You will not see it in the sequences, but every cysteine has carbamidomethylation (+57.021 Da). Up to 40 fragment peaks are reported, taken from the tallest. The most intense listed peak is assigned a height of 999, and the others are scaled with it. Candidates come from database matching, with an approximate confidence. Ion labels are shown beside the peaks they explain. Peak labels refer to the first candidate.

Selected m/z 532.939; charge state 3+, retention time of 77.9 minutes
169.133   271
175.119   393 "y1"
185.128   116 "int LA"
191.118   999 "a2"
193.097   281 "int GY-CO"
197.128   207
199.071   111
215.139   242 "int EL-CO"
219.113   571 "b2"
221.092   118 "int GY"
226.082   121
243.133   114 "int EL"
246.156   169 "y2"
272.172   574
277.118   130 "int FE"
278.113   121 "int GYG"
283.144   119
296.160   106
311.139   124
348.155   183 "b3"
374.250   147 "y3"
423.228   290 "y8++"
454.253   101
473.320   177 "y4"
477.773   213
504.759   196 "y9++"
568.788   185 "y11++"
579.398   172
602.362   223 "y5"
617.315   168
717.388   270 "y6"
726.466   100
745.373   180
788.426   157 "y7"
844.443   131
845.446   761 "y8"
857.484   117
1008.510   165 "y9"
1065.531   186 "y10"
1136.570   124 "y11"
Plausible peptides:
- AFELAGYGADEVKAR [0.99]
PTMs: none
Chemical formula: C71H109N19O23
Theoretical neutral mass: 1595.7944 Da
Matched intensity: 69%
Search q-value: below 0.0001
Probably co-isolated: ENPVFYVQYAHAR [z=3] - 454.253 is y4, 617.315 is y5, 745.373 is y6, 844.443 is y7

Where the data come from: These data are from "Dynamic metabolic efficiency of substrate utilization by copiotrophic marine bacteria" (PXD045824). The study covers Alteromonas macleodii and Ruegeria pomeroyi DSS-3. Sample details: strain: DSS-3; material: cells; medium: glucose + acetate. Digestion: trypsin. The experiment used Orbitrap Fusion as its mass spectrometer.